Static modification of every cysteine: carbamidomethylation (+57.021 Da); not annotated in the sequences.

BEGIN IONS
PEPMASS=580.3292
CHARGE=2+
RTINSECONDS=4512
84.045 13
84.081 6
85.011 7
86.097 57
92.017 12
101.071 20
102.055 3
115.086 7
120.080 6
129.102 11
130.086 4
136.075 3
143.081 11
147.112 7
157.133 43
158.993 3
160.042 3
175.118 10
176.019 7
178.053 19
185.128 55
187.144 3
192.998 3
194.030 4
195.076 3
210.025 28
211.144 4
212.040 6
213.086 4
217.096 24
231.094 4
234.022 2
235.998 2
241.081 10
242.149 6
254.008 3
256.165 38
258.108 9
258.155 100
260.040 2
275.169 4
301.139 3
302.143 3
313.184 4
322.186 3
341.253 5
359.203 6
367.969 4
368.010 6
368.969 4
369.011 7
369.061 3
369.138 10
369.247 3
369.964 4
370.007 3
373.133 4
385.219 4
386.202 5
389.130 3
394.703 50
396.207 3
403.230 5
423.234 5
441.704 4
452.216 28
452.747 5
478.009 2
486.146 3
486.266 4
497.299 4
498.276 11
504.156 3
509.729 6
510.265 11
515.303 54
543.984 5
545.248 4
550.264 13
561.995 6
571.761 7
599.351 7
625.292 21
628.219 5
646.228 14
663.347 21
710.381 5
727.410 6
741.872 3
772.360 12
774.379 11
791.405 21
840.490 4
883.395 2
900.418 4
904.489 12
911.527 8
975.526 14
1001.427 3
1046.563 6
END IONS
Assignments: 84.045 immonium Q-NH3 | 84.081 immonium K-NH3 | 86.097 immonium L/I | 101.071 immonium Q | 129.102 y1-H2O+ | 130.086 y1-NH3+ | 147.112 y1+ | 157.133 a2+ | 185.128 b2+ | 256.165 b3+ | 275.169 y2+ | 313.184 internal-ALQ | 341.253 a4+ | 369.247 b4+ | 385.219 y3-H2O+ | 386.202 y3-NH3+ | 396.207 y6++ | 403.230 y3+ | 452.747 y7++ | 486.266 y4-CH4SO+ | 550.264 y4+ | 599.351 y5-CH4SO+ | 663.347 y5+ | 727.410 y6-CH4SO+ | 774.379 y6-NH3+ | 791.405 y6+ | 840.490 y7-CH4SO+ | 904.489 y7+ | 911.527 y8-CH4SO+ | 975.526 y8+ | 1046.563 y9+
Candidate peptides:
#1 LAALQLM[Oxidation]QQK (secure, 99%)
PTMs: oxidation on M7
Monoisotopic mass: 1158.6431 Da
Intensity explained: 39%
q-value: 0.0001
Organism: Mus musculus
Neutral mass: 1158.644 Da

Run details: The study covers Homo sapiens and Mus musculus. The digest was prepared with trypsin. Acquisition instrument: Q Exactive.